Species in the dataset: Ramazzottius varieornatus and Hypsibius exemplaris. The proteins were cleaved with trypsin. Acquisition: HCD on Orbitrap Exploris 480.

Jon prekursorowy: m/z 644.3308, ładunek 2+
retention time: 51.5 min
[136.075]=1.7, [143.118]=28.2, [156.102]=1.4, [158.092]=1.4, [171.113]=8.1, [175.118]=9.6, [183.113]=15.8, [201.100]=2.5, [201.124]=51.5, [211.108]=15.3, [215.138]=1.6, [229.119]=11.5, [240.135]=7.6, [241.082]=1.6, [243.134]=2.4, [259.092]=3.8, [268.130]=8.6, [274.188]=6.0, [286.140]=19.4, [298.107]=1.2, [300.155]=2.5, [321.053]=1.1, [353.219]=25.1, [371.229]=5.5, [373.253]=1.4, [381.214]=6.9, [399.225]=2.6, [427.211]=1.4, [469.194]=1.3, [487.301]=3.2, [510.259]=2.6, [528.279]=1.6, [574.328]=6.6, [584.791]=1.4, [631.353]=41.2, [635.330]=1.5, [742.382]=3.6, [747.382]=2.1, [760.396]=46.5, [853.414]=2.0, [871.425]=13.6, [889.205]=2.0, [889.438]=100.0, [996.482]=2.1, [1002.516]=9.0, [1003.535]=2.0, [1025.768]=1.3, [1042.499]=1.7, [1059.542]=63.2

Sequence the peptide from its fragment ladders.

With m/z 644.3308 and charge 2+, the precursor has a neutral mass of 1286.647 Da.

Here is the y series, read from the C-terminus and starting from water plus a proton (19.018):
y1 175.118: +156.100 = R
y2 274.188: +99.070 = V
y3 373.253: +99.065 = V
y4 487.301: +114.048 = N
y5 574.328: +87.027 = S
y6 631.353: +57.025 = G
y7 760.396: +129.043 = E
y8 889.438: +129.042 = E
y9 1002.516: +113.078 = L/I
y10 1059.542: +57.026 = G
Spacing between the final y ion and MH+: 228.11 = perhaps D + L/I, or E + V, or M + P (order unknown)

From a start of one proton (1.007), the b ions read from the N-terminal end:
b2 229.119: +228.112 = perhaps D + L/I, or E + V, or M + P (order unknown)
b3 286.140: +57.021 = G
b4 399.225: +113.085 = L/I

Putting the steps together: <228.112>GLEEGSNVVR. This is not a full sequence. Leu and Ile weigh the same, so both are written L.

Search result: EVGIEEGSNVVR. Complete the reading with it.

The gap of 228.112 is EV, calculated 228.111.
Whole peptide: calculated 1286.647 Da, measured 1286.647.

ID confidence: 0.99
Assigned peaks: 143.12 internal GI-CO, 158.09 y1-NH3, 171.11 internal GI, 175.12 y1, 201.12 a2, 211.11 b2-H2O, 215.14 internal IE-CO, 229.12 b2, 241.08 internal EE-H2O, 243.13 internal IE, 259.09 internal EE, 268.13 b3-H2O, 274.19 y2, 286.14 b3, 300.16 internal GIE, 371.23 a4, 373.25 y3, 381.21 b4-H2O, 399.23 b4, 487.30 y4, 510.26 b5-H2O, 574.33 y5, 631.35 y6, 635.33 precursor-H2O²⁺, 742.38 y7-H2O, 760.40 y7, 871.43 y8-H2O, 889.44 y8, 1002.52 y9, 1059.54 y10